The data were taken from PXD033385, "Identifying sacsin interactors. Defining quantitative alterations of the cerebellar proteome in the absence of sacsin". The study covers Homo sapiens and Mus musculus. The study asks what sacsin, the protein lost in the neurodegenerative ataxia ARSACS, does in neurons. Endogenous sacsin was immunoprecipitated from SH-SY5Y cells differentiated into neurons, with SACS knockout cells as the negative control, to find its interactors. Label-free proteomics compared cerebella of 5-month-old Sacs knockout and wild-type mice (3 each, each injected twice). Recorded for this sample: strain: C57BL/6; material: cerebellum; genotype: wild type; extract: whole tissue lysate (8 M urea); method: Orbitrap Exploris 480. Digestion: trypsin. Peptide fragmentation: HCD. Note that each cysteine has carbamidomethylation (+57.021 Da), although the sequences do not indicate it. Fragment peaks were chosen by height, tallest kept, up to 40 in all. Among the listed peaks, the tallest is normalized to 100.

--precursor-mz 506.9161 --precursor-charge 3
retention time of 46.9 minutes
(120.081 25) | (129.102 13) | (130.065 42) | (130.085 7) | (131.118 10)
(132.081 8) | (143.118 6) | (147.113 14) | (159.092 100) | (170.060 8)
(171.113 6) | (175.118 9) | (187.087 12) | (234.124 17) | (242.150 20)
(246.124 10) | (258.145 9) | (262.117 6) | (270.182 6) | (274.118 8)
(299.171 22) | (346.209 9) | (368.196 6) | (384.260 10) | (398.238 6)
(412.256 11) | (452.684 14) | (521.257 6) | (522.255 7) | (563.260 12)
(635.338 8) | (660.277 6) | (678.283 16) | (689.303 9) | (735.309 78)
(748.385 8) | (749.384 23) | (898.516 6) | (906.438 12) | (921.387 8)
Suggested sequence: LQGIVSWGS[Formyl]GCAQK - good
Calculated monoisotopic mass: 1517.7297 Da; Error: -2.1 ppm; Intensity explained: 64%; Cleavages seen: 9 of 13; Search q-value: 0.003; Source protein: Serine protease 1 (PRSS1, P00760); Position in protein: 210-223; Species: Bos taurus; Order not fixed by the main ion series: L1-Q2, V5-S6, G10-C11, A12-Q13
Assigned peaks: 129.102: y1-18; 130.085: y1-17; 143.118: internal-GI-28; 147.113: y1; 159.092: imm. W; 171.113: internal-GI; 242.150: b2; 246.124: internal-SW-28; 258.145: y2-17; 270.182: internal-GIV; 274.118: internal-SW; 299.171: b3; 346.209: y3; 384.260: a4; 398.238: internal-QGIV; 412.256: b4; 452.684: y8-17^2; 563.260: y5; 660.277: y6-18; 678.283: y6; 735.309: y7; 921.387: y8